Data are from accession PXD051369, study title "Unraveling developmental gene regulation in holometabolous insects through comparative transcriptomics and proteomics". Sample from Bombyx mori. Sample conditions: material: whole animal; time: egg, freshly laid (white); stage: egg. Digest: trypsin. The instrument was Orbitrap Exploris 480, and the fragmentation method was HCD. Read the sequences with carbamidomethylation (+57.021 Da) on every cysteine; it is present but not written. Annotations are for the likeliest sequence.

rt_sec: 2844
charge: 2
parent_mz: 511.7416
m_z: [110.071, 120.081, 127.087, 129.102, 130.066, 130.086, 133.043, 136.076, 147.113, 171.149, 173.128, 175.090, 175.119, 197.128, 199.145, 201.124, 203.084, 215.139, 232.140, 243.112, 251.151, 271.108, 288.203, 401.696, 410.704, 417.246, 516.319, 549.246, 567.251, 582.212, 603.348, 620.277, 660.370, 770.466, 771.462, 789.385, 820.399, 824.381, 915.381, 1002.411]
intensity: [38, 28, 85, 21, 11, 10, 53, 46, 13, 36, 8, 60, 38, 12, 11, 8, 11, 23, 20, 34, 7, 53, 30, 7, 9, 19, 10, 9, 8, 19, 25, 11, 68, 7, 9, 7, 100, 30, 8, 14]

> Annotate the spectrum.
y1 +R 175.119
y2 +I 288.203
y3 +E 417.246
y4 +V 516.319
y5 +S 603.348
y6 +G 660.370
y7 +C 820.399
y7^2 410.704
b2 +AM 203.084
y7-18^2 401.696
a2 175.090
imm. C(cam) 133.043

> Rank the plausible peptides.
AMCGSVEIR
Match probability: 99%

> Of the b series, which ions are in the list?
b2.

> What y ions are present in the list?
y1, y2, y3, y4, y5, y6 and y7.